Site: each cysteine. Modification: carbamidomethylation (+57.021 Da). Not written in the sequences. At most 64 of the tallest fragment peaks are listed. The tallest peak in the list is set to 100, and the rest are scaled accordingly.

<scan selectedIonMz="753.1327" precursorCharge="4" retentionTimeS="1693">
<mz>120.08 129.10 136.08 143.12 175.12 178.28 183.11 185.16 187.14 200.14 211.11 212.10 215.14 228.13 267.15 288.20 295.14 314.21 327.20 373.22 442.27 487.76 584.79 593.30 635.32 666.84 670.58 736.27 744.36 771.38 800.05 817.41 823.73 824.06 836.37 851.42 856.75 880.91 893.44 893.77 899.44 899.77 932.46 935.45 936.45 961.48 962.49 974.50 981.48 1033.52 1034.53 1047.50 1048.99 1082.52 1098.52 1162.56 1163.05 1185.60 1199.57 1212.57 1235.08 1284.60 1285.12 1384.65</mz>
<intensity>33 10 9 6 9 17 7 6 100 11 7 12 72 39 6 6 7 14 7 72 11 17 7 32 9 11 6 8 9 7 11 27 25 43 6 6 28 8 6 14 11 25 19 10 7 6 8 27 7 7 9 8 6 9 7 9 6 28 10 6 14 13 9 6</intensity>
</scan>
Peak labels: y1 at 175.12 | y3 at 373.22 | y5 at 635.32 | y8 at 974.50 | y8 2+ at 487.76 | y10 at 1185.60 | y10 2+ at 593.30 | y11 2+ at 666.84 | y14 2+ at 817.41 | y17 2+ at 981.48 | y19 2+ at 1082.52 | y21 2+ at 1199.57 | y21 3+ at 800.05 | y22 2+ at 1235.08 | y22 3+ at 823.73 | y23 3+ at 856.75 | y24 3+ at 899.44 | y25 3+ at 932.46 | b2 at 215.14 | b3 at 314.21 | b4 at 442.27 | b18 2+ at 961.48 | y10-NH3 2+ at 584.79 | a2 at 187.14 | internal VQ-CO at 200.14 | internal PN at 212.10 | internal VQ at 228.13 | internal FF-CO at 267.15 | internal FF at 295.14 | internal VQV at 327.20 | immonium F at 120.08 | y22 3+ iso1 at 824.06 | y24 3+ iso1 at 899.77
Hits: {"TLVQVASFAMGRDPGFFPNPNKFDPTR": "confident"}
Modified residues: none
Molecular formula: C137H205N37O38S
Calculated mass: 3008.4967 Da
Mass error: +1.7 ppm
Explained intensity: 75%
Bonds covered: 15 of 26
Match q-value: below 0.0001
Organism: Mus musculus

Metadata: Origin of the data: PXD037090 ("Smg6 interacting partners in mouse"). The sample is from Mus musculus. Proteins were cut into peptides with trypsin. Mass spectrometer: LTQ Orbitrap Elite. Fragmentation method: HCD.